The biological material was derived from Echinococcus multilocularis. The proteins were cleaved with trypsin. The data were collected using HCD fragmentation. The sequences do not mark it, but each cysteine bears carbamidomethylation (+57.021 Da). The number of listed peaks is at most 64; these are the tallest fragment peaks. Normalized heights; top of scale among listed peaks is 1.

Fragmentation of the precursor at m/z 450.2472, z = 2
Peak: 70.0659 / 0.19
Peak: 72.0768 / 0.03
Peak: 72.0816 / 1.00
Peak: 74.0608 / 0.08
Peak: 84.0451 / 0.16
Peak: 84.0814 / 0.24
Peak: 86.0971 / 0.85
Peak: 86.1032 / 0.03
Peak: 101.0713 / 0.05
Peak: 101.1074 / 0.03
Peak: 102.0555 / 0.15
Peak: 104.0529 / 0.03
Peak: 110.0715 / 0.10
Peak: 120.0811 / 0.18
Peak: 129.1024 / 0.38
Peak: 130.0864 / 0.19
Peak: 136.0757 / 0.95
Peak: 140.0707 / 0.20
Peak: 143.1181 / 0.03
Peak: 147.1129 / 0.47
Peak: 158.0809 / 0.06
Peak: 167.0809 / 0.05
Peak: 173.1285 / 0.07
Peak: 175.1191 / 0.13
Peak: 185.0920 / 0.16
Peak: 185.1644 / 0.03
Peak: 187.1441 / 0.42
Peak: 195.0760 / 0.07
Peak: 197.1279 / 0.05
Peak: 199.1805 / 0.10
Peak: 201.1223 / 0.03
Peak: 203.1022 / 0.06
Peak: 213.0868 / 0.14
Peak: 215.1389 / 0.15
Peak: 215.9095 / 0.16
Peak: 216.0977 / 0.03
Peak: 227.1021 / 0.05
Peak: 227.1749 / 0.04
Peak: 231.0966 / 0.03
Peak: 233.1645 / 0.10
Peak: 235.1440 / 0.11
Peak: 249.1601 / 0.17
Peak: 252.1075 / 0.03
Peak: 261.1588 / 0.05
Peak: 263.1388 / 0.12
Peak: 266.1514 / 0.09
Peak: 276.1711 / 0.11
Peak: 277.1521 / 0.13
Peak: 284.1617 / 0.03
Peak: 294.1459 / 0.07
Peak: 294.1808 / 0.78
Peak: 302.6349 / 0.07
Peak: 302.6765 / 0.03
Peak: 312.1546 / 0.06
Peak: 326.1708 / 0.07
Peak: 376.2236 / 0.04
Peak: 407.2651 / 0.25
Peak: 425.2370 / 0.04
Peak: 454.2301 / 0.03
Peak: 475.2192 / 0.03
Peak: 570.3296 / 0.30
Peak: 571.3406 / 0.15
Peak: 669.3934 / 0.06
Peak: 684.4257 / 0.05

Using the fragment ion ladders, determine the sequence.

Precursor neutral mass is 898.480 Da (m/z 450.2472, charge state 2+).

From a start of water plus a proton (19.018), the y ions read from the C-terminal end:
y1 147.1129: +128.0951 = K
y2 294.1808: +147.0679 = F
y3 407.2651: +113.0843 = L/I
y4 570.3296: +163.0645 = Y
y5 669.3934: +99.0638 = V
How far from the last y ion to MH+? 230.09 = possibly E + T, or M + V

Combined: <gap 230.09>VYLFK. These steps give only the mass of each gap. Read L as L or I.

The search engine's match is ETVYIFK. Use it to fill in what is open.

230.09 = ET (calculated 230.090)
Peptide mass: 898.480 Da (calculated).

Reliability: very strong, 99%
Fragment matches: 147.1129 (y1), 294.1808 (y2), 407.2651 (y3), 570.3296 (y4), 669.3934 (y5), 231.0966 (b2), 129.1024 (y1-H2O), 130.0864 (y1-NH3), 276.1711 (y2-H2O), 277.1521 (y2-NH3), 213.0868 (b2-H2O), 312.1546 (b3-H2O), 475.2192 (b4-H2O), 102.0555 (a1), 203.1022 (a2), 173.1285 (internal TV-CO), 201.1223 (internal TV), 233.1645 (internal IF-CO), 235.1440 (internal VY-CO), 261.1588 (internal IF), 263.1388 (internal VY), 376.2236 (internal VYI), 72.0816 (immonium V), 74.0608 (immonium T), 84.0451 (immonium E-H2O), 84.0814 (immonium K-NH3), 86.0971 (immonium L/I), 101.1074 (immonium K), 120.0811 (immonium F), 136.0757 (immonium Y)